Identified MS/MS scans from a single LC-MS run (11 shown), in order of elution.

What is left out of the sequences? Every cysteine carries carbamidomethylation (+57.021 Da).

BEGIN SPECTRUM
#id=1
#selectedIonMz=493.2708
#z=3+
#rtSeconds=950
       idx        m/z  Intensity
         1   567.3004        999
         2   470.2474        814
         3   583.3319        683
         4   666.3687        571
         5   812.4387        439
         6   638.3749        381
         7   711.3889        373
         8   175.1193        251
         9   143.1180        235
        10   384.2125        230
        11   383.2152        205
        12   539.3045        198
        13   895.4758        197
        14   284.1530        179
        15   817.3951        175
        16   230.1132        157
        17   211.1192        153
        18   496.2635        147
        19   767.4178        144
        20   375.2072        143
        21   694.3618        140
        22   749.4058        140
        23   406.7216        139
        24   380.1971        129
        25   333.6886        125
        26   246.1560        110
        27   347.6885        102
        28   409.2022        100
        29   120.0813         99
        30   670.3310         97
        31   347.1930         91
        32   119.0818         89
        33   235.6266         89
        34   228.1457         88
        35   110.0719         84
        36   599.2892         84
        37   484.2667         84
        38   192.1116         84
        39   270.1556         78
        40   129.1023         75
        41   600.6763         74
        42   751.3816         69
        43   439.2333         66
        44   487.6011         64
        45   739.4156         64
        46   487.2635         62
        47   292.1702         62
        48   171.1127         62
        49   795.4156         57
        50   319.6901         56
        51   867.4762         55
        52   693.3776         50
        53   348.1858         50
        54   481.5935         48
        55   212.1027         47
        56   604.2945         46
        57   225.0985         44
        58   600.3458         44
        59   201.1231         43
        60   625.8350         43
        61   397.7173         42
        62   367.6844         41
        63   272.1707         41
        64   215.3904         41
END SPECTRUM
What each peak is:
| m/z | ion |
|---|---|
| 175.1193 | y1 |
| 246.1560 | y2 |
| 383.2152 | y3 |
| 192.1116 | y3²⁺ |
| 470.2474 | y4 |
| 235.6266 | y4²⁺ |
| 583.3319 | y5 |
| 292.1702 | y5²⁺ |
| 711.3889 | y6 |
| 812.4387 | y7 |
| 406.7216 | y7²⁺ |
| 625.8350 | y13²⁺ |
| 228.1457 | b2 |
| 496.2635 | b6 |
| 567.3004 | b7 |
| 284.1530 | b7²⁺ |
| 666.3687 | b8 |
| 333.6886 | b8²⁺ |
| 767.4178 | b9 |
| 384.2125 | b9²⁺ |
| 895.4758 | b10 |
| 693.3776 | y6-H2O |
| 694.3618 | y6-NH3 |
| 347.1930 | y6-H2O²⁺ |
| 347.6885 | y6-NH3²⁺ |
| 795.4156 | y7-NH3 |
| 397.7173 | y7-H2O²⁺ |
| 211.1192 | b2-NH3 |
| 749.4058 | b9-H2O |
| 375.2072 | b9-H2O²⁺ |
| 539.3045 | a7 |
| 638.3749 | a8 |
| 867.4762 | a10 |
| 487.2635 | parent-H2O³⁺ |
| 487.6011 | parent-NH3³⁺ |
| 201.1231 | int VT |
| 212.1027 | int PGG |
| 225.0985 | int SH |
| 230.1132 | int TQ |
| 439.2333 | int PGGGAV |
| 110.0719 | H immonium |
Top hit: ARPGGGAVTQLSHAR, high
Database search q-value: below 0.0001
Probably co-isolated: AVFADTHAR (2+), giving b2 171.1127, y4 484.2667, y5 599.2892, y6 670.3310, y7 817.3951

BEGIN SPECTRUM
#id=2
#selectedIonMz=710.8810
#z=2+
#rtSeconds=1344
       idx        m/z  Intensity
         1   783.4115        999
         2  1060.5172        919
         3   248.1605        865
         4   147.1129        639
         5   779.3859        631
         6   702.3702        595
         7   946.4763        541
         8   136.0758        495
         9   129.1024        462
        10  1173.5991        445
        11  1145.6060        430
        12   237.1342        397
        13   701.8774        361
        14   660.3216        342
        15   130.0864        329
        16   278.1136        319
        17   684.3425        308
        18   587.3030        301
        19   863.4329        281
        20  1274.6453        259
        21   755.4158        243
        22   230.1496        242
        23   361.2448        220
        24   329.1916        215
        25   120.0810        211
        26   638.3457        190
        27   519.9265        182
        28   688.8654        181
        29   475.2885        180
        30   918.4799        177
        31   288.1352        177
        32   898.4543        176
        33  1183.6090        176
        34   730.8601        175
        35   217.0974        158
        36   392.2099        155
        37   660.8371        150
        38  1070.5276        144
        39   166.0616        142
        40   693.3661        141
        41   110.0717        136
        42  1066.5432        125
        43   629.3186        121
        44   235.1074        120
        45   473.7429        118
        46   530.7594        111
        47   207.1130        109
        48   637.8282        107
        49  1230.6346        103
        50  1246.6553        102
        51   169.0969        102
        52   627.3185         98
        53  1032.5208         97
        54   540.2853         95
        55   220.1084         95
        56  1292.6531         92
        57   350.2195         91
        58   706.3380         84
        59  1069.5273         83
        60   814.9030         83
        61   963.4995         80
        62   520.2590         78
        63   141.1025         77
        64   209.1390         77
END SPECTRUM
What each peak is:
| m/z | ion |
|---|---|
| 147.1129 | y1 |
| 248.1605 | y2 |
| 361.2448 | y3 |
| 475.2885 | y4 |
| 638.3457 | y5 |
| 329.1916 | b3 |
| 540.2853 | b5 |
| 627.3185 | b6 |
| 684.3425 | b7 |
| 783.4115 | b8 |
| 392.2099 | b8²⁺ |
| 946.4763 | b9 |
| 473.7429 | b9²⁺ |
| 1060.5172 | b10 |
| 530.7594 | b10²⁺ |
| 1173.5991 | b11 |
| 587.3030 | b11²⁺ |
| 1274.6453 | b12 |
| 637.8282 | b12²⁺ |
| 129.1024 | y1-H2O |
| 130.0864 | y1-NH3 |
| 230.1496 | y2-H2O |
| 1246.6553 | y12-H2O |
| 629.3186 | b12-NH3²⁺ |
| 755.4158 | a8 |
| 918.4799 | a9 |
| 1032.5208 | a10 |
| 1145.6060 | a11 |
| 701.8774 | parent-H2O²⁺ |
| 702.3702 | parent-NH3²⁺ |
| 278.1136 | int YN |
| 136.0758 | Y immonium |
Top hit: RATPNSGVYNLTK, high
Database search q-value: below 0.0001

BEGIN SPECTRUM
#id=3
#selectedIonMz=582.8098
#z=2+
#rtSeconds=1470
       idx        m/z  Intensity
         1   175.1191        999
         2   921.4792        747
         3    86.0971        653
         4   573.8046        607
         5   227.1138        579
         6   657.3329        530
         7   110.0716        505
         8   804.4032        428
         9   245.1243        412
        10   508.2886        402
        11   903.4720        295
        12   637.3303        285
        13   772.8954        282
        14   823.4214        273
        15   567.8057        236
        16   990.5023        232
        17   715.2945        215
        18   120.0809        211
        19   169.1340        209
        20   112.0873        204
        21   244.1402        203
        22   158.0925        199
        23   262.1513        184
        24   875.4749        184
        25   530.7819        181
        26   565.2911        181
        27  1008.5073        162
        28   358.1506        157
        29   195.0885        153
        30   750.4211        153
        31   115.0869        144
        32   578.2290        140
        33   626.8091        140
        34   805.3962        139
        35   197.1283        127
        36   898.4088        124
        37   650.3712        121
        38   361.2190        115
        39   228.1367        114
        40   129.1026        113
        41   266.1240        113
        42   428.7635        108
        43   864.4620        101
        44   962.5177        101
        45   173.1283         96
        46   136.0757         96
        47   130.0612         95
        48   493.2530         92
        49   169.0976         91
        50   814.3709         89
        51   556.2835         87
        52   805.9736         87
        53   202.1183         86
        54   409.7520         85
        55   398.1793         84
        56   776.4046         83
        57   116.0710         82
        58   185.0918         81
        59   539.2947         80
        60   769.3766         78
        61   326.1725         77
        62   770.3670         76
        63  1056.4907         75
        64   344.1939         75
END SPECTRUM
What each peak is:
| m/z | ion |
|---|---|
| 175.1191 | y1 |
| 262.1513 | y2 |
| 361.2190 | y3 |
| 508.2886 | y4 |
| 637.3303 | y5 |
| 750.4211 | y6 |
| 864.4620 | y7 |
| 921.4792 | y8 |
| 539.2947 | y9²⁺ |
| 244.1402 | b2 |
| 657.3329 | b6 |
| 804.4032 | b7 |
| 903.4720 | b8 |
| 990.5023 | b9 |
| 158.0925 | y1-NH3 |
| 245.1243 | y2-NH3 |
| 344.1939 | y3-NH3 |
| 530.7819 | y9-NH3²⁺ |
| 227.1138 | b2-NH3 |
| 398.1793 | b4-NH3 |
| 776.4046 | a7 |
| 875.4749 | a8 |
| 573.8046 | parent-H2O²⁺ |
| 86.0971 | L/I immonium |
| 112.0873 | R-NH3 immonium |
| 120.0809 | F immonium |
Top hit: SRGNLEFVSR, high
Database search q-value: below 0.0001
Probably co-isolated: GGIAGHPVELVHCNER (3+), giving b3 228.1367, b6 493.2530, y5 715.2945, y8 1056.4907

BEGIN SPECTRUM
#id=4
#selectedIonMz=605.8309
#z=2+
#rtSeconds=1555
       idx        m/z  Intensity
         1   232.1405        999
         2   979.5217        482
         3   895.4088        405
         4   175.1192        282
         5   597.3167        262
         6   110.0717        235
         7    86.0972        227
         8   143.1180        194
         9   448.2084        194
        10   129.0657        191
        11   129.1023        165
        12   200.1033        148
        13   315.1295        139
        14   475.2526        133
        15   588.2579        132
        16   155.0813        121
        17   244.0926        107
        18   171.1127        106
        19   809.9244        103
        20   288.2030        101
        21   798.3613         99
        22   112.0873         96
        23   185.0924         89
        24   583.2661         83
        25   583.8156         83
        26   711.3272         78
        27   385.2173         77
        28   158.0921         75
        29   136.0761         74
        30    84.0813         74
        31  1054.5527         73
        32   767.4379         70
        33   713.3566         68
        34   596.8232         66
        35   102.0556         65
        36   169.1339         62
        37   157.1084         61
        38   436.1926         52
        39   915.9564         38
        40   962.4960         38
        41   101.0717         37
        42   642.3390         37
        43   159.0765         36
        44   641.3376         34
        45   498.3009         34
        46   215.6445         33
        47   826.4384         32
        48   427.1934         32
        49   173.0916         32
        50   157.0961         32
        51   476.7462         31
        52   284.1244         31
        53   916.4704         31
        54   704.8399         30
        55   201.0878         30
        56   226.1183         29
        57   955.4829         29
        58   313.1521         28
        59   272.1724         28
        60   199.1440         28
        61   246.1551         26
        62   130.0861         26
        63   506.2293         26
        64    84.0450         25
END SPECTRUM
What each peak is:
| m/z | ion |
|---|---|
| 175.1192 | y1 |
| 232.1405 | y2 |
| 713.3566 | y7 |
| 826.4384 | y8 |
| 955.4829 | y9 |
| 1054.5527 | y10 |
| 385.2173 | b3 |
| 498.3009 | b4 |
| 767.4379 | b7 |
| 979.5217 | b9 |
| 157.1084 | y1-H2O |
| 158.0921 | y1-NH3 |
| 427.1934 | y4-NH3 |
| 962.4960 | b9-NH3 |
| 596.8232 | parent-H2O²⁺ |
| 597.3167 | parent-NH3²⁺ |
| 155.0813 | int AT-H2O |
| 173.0916 | int AT |
| 84.0450 | E-H2O immonium |
| 86.0972 | L/I immonium |
| 102.0556 | E immonium |
| 112.0873 | R-NH3 immonium |
Top hit: RVELPATPDGR, high
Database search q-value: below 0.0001

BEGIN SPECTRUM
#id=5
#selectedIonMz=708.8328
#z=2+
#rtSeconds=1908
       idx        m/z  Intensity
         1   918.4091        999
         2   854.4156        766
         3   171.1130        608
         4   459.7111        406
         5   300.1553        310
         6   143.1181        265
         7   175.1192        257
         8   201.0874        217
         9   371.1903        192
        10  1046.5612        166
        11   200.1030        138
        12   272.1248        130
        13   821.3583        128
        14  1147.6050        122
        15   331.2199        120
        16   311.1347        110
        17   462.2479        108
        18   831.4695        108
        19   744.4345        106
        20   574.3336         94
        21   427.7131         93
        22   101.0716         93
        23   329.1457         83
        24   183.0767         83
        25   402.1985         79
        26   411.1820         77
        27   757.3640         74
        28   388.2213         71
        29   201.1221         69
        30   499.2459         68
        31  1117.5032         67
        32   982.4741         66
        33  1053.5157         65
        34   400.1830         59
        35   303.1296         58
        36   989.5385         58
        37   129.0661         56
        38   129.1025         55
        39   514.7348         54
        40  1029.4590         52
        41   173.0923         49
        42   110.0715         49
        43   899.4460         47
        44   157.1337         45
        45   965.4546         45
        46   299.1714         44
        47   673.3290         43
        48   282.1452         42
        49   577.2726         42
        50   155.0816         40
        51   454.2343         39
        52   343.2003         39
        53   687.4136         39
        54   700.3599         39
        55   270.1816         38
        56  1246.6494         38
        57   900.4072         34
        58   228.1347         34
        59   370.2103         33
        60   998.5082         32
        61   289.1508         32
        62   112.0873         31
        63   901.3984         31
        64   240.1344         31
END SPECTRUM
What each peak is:
| m/z | ion |
|---|---|
| 175.1192 | y1 |
| 462.2479 | y3 |
| 577.2726 | y4 |
| 821.3583 | y6 |
| 411.1820 | y6²⁺ |
| 918.4091 | y7 |
| 459.7111 | y7²⁺ |
| 1117.5032 | y9 |
| 171.1130 | b2 |
| 300.1553 | b3 |
| 371.1903 | b4 |
| 499.2459 | b5 |
| 757.3640 | y6-CH4SO |
| 854.4156 | y7-CH4SO |
| 900.4072 | y7-H2O |
| 901.3984 | y7-NH3 |
| 427.7131 | y7-CH4SO²⁺ |
| 982.4741 | y8-CH4SO |
| 1029.4590 | y8-NH3 |
| 514.7348 | y8-H2O²⁺ |
| 1053.5157 | y9-CH4SO |
| 282.1452 | b3-H2O |
| 143.1181 | a2 |
| 173.0923 | int AE-CO |
| 183.0767 | int AE-H2O |
| 200.1030 | int AQ |
| 201.0874 | int AE |
| 272.1248 | int AEA |
| 311.1347 | int EAQ-H2O |
| 329.1457 | int EAQ |
| 400.1830 | int AEAQ |
| 101.0716 | Q immonium |
| 112.0873 | R-NH3 immonium |
Top hit: VAEAQPPM(+15.99)DWTR, high
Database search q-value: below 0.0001

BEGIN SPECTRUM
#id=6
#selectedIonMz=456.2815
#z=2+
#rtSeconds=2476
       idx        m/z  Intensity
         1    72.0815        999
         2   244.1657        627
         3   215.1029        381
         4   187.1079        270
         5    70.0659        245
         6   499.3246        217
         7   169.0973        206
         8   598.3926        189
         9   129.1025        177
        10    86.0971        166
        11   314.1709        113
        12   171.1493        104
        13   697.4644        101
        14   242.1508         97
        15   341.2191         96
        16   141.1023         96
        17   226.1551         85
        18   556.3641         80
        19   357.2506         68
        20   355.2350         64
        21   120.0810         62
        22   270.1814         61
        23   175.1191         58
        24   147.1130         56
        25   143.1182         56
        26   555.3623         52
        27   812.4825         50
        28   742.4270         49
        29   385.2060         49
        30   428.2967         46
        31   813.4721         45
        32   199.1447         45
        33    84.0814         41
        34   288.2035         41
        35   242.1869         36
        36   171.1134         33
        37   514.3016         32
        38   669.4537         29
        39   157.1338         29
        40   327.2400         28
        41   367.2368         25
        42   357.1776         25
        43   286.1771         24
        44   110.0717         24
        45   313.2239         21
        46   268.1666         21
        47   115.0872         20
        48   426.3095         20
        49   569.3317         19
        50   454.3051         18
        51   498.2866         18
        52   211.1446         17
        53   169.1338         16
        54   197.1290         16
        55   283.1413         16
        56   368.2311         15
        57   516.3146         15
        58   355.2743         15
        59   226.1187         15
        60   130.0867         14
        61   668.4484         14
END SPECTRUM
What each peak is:
| m/z | ion |
|---|---|
| 147.1130 | y1 |
| 244.1657 | y2 |
| 357.2506 | y3 |
| 499.3246 | y5 |
| 598.3926 | y6 |
| 697.4644 | y7 |
| 812.4825 | y8 |
| 215.1029 | b2 |
| 314.1709 | b3 |
| 129.1025 | y1-H2O |
| 130.0867 | y1-NH3 |
| 226.1551 | y2-H2O |
| 187.1079 | a2 |
| 286.1771 | a3 |
| 143.1182 | int VA-CO |
| 171.1134 | int VA |
| 171.1493 | int VV-CO |
| 199.1447 | int VV |
| 211.1446 | int LP |
| 242.1508 | int VAA |
| 270.1814 | int VVA |
| 341.2191 | int VVAA |
| 355.2350 | int VAAL |
| 385.2060 | int DVVA |
| 70.0659 | P immonium |
| 72.0815 | V immonium |
| 84.0814 | K-NH3 immonium |
| 86.0971 | L/I immonium |
Top hit: VDVVAALPK, high
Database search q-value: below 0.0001

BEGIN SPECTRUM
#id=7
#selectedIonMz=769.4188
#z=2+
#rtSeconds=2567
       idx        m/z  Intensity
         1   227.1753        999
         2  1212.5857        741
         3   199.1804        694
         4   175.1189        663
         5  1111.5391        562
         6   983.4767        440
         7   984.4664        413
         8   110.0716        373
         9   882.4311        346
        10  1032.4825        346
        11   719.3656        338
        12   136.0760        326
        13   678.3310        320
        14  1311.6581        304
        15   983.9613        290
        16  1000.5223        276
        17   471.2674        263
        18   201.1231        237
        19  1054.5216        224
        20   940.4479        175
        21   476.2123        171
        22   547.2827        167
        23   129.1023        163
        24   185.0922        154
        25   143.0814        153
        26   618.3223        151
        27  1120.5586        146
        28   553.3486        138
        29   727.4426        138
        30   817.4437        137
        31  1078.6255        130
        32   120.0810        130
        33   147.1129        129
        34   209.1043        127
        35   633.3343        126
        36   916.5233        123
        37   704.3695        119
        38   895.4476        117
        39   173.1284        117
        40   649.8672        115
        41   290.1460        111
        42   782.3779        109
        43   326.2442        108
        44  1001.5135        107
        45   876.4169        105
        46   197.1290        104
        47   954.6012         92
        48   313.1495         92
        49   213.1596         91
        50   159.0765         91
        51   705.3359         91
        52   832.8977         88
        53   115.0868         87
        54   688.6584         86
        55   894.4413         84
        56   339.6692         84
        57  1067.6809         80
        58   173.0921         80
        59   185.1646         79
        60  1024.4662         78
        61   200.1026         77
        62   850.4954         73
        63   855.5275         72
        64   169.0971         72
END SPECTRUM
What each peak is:
| m/z | ion |
|---|---|
| 175.1189 | y1 |
| 290.1460 | y2 |
| 547.2827 | y5 |
| 618.3223 | y6 |
| 719.3656 | y7 |
| 882.4311 | y8 |
| 983.4767 | y9 |
| 1054.5216 | y10 |
| 1111.5391 | y11 |
| 1212.5857 | y12 |
| 1311.6581 | y13 |
| 227.1753 | b2 |
| 326.2442 | b3 |
| 199.1804 | a2 |
| 159.0765 | int TG |
| 173.0921 | int AT |
| 173.1284 | int VT-CO |
| 185.1646 | int LV-CO |
| 201.1231 | int VT |
| 213.1596 | int LV |
| 136.0760 | Y immonium |
Top hit: LLVTGATYTAGSIDR, fairly high
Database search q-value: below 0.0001

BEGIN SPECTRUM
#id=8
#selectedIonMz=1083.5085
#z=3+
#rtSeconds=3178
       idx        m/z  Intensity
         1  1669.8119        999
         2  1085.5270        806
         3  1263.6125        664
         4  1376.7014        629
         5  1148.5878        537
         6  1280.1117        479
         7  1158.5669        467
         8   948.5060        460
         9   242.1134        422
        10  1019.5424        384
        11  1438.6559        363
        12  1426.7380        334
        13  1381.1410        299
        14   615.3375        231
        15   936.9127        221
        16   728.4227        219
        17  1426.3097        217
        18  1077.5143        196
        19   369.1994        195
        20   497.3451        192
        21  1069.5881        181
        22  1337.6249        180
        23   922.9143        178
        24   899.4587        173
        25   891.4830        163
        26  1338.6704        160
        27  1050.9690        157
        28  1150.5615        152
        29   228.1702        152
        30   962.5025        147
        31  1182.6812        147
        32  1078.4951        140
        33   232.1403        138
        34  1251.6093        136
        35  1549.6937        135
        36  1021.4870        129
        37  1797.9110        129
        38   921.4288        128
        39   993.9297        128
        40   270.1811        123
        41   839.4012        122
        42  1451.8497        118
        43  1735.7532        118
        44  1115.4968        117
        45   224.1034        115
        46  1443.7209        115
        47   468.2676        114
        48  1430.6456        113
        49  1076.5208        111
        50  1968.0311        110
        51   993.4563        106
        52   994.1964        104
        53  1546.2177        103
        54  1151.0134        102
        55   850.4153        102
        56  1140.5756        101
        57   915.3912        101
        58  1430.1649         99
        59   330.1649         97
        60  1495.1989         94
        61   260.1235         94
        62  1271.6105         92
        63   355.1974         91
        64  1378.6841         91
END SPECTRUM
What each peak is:
| m/z | ion |
|---|---|
| 232.1403 | y2 |
| 369.1994 | y3 |
| 468.2676 | y4 |
| 615.3375 | y5 |
| 728.4227 | y6 |
| 891.4830 | y7 |
| 948.5060 | y8 |
| 1019.5424 | y9 |
| 1148.5878 | y10 |
| 1263.6125 | y11 |
| 1376.7014 | y12 |
| 850.4153 | y15²⁺ |
| 1158.5669 | y20²⁺ |
| 1251.6093 | y21²⁺ |
| 1280.1117 | y22²⁺ |
| 1337.6249 | y23²⁺ |
| 1381.1410 | y24²⁺ |
| 1438.6559 | y25²⁺ |
| 1495.1989 | y26²⁺ |
| 260.1235 | b3 |
| 1549.6937 | b14 |
| 1735.7532 | b16 |
| 936.9127 | b17²⁺ |
| 993.4563 | b18²⁺ |
| 1050.9690 | b19²⁺ |
| 1115.4968 | b20²⁺ |
| 1151.0134 | b21²⁺ |
| 1076.5208 | y19-NH3²⁺ |
| 1271.6105 | y22-NH3²⁺ |
| 242.1134 | b3-H2O |
| 355.1974 | b4-H2O |
| 915.3912 | b9-H2O |
| 1077.5143 | parent-H2O³⁺ |
| 330.1649 | int TLD |
Top hit: GTTLDSDGWFPTRDEGHLDEAGYLFVHGR, high
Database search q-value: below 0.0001
Probably co-isolated: GIVKVNETVEIVGIKPETTTTTVTGVEMFR (3+), giving b3 270.1811, b5 497.3451, b10 1069.5881, y10 1140.5756, b11 1182.6812, y13 1443.7209, b14 1451.8497, y15 1669.8119, y16 1797.9110

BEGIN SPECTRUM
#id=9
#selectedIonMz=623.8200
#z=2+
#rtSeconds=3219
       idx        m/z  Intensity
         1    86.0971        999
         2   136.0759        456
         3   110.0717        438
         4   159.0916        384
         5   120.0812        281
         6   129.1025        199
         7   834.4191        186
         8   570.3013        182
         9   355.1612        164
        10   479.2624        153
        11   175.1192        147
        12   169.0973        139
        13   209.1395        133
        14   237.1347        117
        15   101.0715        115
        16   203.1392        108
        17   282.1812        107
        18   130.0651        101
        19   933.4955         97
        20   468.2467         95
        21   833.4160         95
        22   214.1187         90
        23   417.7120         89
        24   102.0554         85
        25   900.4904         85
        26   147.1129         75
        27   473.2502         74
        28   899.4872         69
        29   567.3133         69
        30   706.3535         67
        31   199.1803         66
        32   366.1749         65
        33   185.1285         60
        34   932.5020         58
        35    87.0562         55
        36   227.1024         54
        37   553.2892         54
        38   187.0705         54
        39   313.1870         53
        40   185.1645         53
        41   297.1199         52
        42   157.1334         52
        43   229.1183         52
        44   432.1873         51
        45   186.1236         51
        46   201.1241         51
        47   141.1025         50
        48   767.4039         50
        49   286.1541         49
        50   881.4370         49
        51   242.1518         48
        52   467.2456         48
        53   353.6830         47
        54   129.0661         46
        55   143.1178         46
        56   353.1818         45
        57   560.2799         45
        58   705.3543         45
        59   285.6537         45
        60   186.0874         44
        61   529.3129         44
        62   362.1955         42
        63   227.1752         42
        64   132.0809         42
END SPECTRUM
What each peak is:
| m/z | ion |
|---|---|
| 203.1392 | y2 |
| 187.0705 | b2 |
| 355.1612 | b4 |
| 468.2467 | b5 |
| 567.3133 | b6 |
| 881.4370 | b9 |
| 185.1285 | y2-H2O |
| 282.1812 | int PAL |
| 86.0971 | L/I immonium |
| 101.0715 | Q immonium |
| 102.0554 | E immonium |
| 136.0759 | Y immonium |
Top hit: ADPALVEQGYLA, high
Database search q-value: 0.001

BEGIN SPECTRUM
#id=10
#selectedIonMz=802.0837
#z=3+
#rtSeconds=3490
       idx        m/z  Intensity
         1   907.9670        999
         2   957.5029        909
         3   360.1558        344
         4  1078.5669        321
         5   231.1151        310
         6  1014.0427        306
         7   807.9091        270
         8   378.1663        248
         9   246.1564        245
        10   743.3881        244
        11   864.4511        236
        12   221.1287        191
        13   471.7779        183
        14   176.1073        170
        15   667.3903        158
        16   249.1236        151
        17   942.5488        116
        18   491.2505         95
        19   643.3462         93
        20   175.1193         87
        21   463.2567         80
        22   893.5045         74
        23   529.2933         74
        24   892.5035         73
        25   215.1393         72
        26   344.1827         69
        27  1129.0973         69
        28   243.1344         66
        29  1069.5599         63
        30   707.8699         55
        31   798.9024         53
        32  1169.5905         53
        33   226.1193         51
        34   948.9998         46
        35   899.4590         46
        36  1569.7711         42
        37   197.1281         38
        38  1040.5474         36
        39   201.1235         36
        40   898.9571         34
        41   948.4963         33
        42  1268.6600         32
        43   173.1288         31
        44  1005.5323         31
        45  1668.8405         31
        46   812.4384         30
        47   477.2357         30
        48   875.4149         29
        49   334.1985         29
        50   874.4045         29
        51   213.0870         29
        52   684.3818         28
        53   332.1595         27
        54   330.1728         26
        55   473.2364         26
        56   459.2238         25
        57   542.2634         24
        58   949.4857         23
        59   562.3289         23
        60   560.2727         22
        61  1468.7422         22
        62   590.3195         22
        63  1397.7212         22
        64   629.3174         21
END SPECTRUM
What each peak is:
| m/z | ion |
|---|---|
| 175.1193 | y1 |
| 246.1564 | y2 |
| 942.5488 | y8 |
| 471.7779 | y8²⁺ |
| 529.2933 | y9²⁺ |
| 643.3462 | y11²⁺ |
| 707.8699 | y12²⁺ |
| 743.3881 | y13²⁺ |
| 807.9091 | y14²⁺ |
| 864.4511 | y15²⁺ |
| 907.9670 | y16²⁺ |
| 957.5029 | y17²⁺ |
| 1014.0427 | y18²⁺ |
| 1078.5669 | y19²⁺ |
| 1129.0973 | y20²⁺ |
| 249.1236 | b2 |
| 378.1663 | b3 |
| 491.2505 | b4 |
| 590.3195 | b5 |
| 684.3818 | y6-NH3 |
| 812.4384 | y7-NH3 |
| 1040.5474 | y9-NH3 |
| 1169.5905 | y10-NH3 |
| 1268.6600 | y11-NH3 |
| 1468.7422 | y13-NH3 |
| 798.9024 | y14-H2O²⁺ |
| 898.9571 | y16-H2O²⁺ |
| 899.4590 | y16-NH3²⁺ |
| 948.4963 | y17-H2O²⁺ |
| 1005.5323 | y18-NH3²⁺ |
| 1069.5599 | y19-H2O²⁺ |
| 231.1151 | b2-H2O |
| 360.1558 | b3-H2O |
| 473.2364 | b4-H2O |
| 221.1287 | a2 |
| 463.2567 | a4 |
| 173.1288 | int SL-CO |
| 201.1235 | int SL |
| 215.1393 | int EI-CO |
| 243.1344 | int EI |
| 344.1827 | int TEI |
| 948.9998 | y17-H2O²⁺ iso1 |
Top hit: FTEIVSLEAEVEDLQGRLEAR, high
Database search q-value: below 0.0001

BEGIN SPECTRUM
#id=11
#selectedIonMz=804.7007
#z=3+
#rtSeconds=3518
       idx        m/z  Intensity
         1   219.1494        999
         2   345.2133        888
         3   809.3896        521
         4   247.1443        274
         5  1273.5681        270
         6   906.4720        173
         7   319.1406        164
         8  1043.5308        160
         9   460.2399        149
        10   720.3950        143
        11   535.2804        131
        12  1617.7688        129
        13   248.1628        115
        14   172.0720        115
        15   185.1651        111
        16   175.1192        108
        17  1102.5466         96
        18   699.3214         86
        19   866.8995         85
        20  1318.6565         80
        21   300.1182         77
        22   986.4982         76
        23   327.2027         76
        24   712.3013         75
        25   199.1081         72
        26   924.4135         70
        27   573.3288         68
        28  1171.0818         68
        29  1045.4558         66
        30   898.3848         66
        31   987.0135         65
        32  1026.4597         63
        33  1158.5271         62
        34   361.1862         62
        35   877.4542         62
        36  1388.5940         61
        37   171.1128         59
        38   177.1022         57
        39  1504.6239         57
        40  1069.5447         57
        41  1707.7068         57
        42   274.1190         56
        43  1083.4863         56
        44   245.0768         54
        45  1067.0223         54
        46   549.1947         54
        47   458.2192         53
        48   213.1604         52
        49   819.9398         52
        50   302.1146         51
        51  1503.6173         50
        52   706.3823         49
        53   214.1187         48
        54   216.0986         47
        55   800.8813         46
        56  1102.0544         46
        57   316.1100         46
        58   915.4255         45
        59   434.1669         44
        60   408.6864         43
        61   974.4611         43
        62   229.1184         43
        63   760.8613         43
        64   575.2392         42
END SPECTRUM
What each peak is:
| m/z | ion |
|---|---|
| 248.1628 | y2 |
| 345.2133 | y3 |
| 460.2399 | y4 |
| 573.3288 | y5 |
| 720.3950 | y6 |
| 906.4720 | y7 |
| 1043.5308 | y8 |
| 1318.6565 | y10 |
| 760.8613 | y12²⁺ |
| 1617.7688 | y13 |
| 809.3896 | y13²⁺ |
| 866.8995 | y14²⁺ |
| 924.4135 | y15²⁺ |
| 1026.4597 | y17²⁺ |
| 1083.4863 | y18²⁺ |
| 247.1443 | b2 |
| 361.1862 | b3 |
| 327.2027 | y3-H2O |
| 800.8813 | y13-NH3²⁺ |
| 219.1494 | a2 |
| 171.1128 | int PT-CO |
| 172.0720 | int NG |
| 199.1081 | int PT |
| 214.1187 | int VN |
| 229.1184 | int LD |
| 300.1182 | int DPS |
| 319.1406 | int NGF |
| 434.1669 | int NGFD |
| 712.3013 | int PSDFQH |
Top hit: FVNGFDDPSDFQHWFLDPTK, high
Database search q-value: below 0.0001

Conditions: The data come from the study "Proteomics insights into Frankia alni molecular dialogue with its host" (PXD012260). Sample from Frankia alni ACN14a. Conditions of this sample: strain: ACN14a. Digestion: trypsin. Measured on Q Exactive.